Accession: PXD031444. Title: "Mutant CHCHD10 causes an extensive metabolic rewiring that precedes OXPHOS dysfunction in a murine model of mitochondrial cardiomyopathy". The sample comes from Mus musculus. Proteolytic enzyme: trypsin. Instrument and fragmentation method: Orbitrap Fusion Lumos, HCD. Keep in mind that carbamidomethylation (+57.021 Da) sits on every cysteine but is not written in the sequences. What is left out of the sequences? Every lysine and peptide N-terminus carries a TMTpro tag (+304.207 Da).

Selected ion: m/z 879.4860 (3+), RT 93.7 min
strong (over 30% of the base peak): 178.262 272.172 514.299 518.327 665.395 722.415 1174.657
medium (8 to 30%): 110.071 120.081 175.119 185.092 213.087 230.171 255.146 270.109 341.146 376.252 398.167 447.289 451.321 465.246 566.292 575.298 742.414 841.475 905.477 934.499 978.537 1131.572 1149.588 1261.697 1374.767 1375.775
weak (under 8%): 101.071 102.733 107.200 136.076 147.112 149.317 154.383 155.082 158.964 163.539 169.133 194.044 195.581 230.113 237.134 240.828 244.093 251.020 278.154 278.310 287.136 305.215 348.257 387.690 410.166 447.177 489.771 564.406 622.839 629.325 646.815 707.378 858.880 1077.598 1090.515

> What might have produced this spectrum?
  AAAFGPDQSLLSPVHVLDLEPR	99%

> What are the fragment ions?
101.071: immonium Q; 110.071: immonium H; 120.081: immonium F; 155.082: int GP; 175.119: y(1); 185.092: int SP; 213.087: int PD; 237.134: int VH; 244.093: int DQ; 255.146: y(2)-17; 270.109: int GPD; 272.172: y(2); 305.215: cleaved tag; 341.146: int PDQ; 348.257: a(1); 376.252: b(1); 398.167: int GPDQ; 447.289: b(2); 465.246: int HVLD; 489.771: y(8)^2+; 514.299: y(4); 518.327: b(3); 622.839: y(11)-17^2+; 629.325: y(5); 665.395: b(4); 722.415: b(5); 742.414: y(6); 841.475: y(7); 934.499: b(7); 978.537: y(8); 1077.598: y(9); 1131.572: b(9)-18; 1149.588: b(9); 1174.657: y(10); 1261.697: y(11); 1374.767: y(12); 1375.775: y(12) isotope